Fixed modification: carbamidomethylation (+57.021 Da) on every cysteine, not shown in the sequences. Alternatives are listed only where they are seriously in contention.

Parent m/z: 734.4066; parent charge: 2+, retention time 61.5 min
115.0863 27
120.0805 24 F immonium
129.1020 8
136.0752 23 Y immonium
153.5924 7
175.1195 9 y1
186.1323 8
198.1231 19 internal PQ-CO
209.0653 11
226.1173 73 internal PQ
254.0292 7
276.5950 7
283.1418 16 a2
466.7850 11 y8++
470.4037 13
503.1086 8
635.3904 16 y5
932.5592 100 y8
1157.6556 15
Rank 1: FYPQPSLPLIHR
Reliability: 0.90
Calculated mass: 1466.8034 Da
Explained intensity: 73%
Bond coverage: 3 of 11
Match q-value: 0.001
Organism: Nitrospira moscoviensis
Neutral mass: 1466.799 Da

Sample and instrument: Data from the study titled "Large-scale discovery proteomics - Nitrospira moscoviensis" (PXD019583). organism=Nitrospira moscoviensis. Sample details: run type: fraction series; strain: M-1; genome: NZ_CP011801.1; material: cells; medium: NOB mineral salts medium with nitrite; setting: membrane bioreactor, steady state; extract: soluble protein fraction, high pH reversed-phase fractionated; fraction: high pH fraction 7. Enzymatic digestion was performed using trypsin. Data were collected on Q Exactive.